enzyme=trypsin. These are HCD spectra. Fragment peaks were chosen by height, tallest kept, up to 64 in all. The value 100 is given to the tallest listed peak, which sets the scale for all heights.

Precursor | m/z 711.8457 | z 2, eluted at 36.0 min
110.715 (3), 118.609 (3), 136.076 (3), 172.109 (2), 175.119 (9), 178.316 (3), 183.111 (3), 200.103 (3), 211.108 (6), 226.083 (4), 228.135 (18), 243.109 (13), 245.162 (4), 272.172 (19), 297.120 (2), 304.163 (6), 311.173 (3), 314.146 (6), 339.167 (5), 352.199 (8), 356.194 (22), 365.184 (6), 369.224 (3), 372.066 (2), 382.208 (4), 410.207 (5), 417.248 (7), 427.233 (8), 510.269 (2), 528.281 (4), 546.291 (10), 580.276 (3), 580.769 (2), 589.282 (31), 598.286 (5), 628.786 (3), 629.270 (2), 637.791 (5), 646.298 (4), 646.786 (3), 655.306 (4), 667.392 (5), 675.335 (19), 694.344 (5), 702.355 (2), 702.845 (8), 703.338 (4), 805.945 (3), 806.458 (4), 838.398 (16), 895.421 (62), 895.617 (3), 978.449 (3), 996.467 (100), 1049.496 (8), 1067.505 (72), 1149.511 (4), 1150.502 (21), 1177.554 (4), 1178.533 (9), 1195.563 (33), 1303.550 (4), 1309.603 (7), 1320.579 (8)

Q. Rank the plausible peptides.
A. INQATGYEEIER [99%]

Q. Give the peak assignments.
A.
mz,ion
136.076,immonium Y
172.109,QA-28 internal
175.119,y1
200.103,QA internal
211.108,b2-17
228.135,b2
243.109,NQ internal
304.163,y2
314.146,NQA internal
339.167,b3-17
356.194,b3
410.207,b4-17
417.248,y3
427.233,b4
510.269,b5-18
528.281,b5
546.291,y4
589.282,y10-18^2
598.286,y10^2
646.298,y11-18^2
655.306,y11^2
675.335,y5
702.845,precursor-18^2
703.338,precursor-17^2
838.398,y6
895.421,y7
978.449,y8-18
996.467,y8
1049.496,y9-18
1067.505,y9
1177.554,y10-18
1178.533,y10-17
1195.563,y10
1309.603,y11

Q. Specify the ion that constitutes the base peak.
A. The identity of the m/z 996.467 peak is y8: the last 8 residues (TGYEEIER), charge 1+.